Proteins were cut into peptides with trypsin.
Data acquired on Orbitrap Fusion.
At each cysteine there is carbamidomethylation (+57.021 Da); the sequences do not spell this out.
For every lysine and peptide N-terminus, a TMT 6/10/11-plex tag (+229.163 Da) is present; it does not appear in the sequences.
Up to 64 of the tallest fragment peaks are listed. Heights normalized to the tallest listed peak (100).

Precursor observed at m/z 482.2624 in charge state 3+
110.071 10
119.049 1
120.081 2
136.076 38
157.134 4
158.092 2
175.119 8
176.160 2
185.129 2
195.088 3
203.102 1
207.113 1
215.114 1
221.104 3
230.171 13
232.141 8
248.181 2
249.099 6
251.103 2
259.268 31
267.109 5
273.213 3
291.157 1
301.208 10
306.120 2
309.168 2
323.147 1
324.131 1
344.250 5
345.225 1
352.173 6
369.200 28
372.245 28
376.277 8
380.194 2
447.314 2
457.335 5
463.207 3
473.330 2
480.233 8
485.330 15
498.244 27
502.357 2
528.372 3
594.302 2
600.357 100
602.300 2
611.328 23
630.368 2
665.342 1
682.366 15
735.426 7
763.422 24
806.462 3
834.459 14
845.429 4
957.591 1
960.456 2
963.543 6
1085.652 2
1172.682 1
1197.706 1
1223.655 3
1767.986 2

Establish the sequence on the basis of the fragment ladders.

With a charge of 3+, the precursor at m/z 482.2624 amounts to 1443.765 Da as a neutral molecule.

y series from the C-terminal end, starting value H2O + H+ (19.018):
y1 175.119: +156.101 = R
y2 232.141: +57.022 = G
y3 369.200: +137.059 = H
y4 498.244: +129.044 = E
y5 611.328: +113.084 = L/I
y6 682.366: +71.038 = A
y7 845.429: +163.063 = Y
y8 960.456: +115.027 = D
From the last y ion to the intact peptide (MH+): 484.32 = a mass that would fit R + V, after taking off the terminal +229.16

b ladder as read from the N-terminus, with a proton (1.007) as the base:
b1 301.208: +300.201 = A with the terminal +229.16
b2 372.245: +71.037 = A
b3 485.330: +113.085 = L/I
b4 600.357: +115.027 = D
b5 763.422: +163.065 = Y
b6 834.459: +71.037 = A

The peptide comes out as AAIDYAIEHGR, calculated mass 1443.767 Da. These steps cannot tell L from I.

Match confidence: 0.99
Assignments: 110.07 is immonium H; 136.08 is immonium Y; 157.13 is internal AI-CO; 158.09 is y1-NH3; 175.12 is y1; 185.13 is internal AI; 195.09 is internal HG; 215.11 is y2-NH3; 230.17 is intact tag; 232.14 is y2; 249.10 is internal EH-H2O; 267.11 is internal EH; 273.21 is a1; 301.21 is b1; 306.12 is internal EHG-H2O; 324.13 is internal EHG; 344.25 is a2; 352.17 is y3-NH3; 369.20 is y3; 372.25 is b2; 380.19 is internal IEH; 457.34 is a3; 480.23 is y4-H2O; 485.33 is b3; 498.24 is y4; 594.30 is y5-NH3; 600.36 is b4; 611.33 is y5; 665.34 is y6-NH3; 682.37 is y6; 735.43 is a5; 763.42 is b5; 806.46 is a6; 834.46 is b6; 845.43 is y7; 960.46 is y8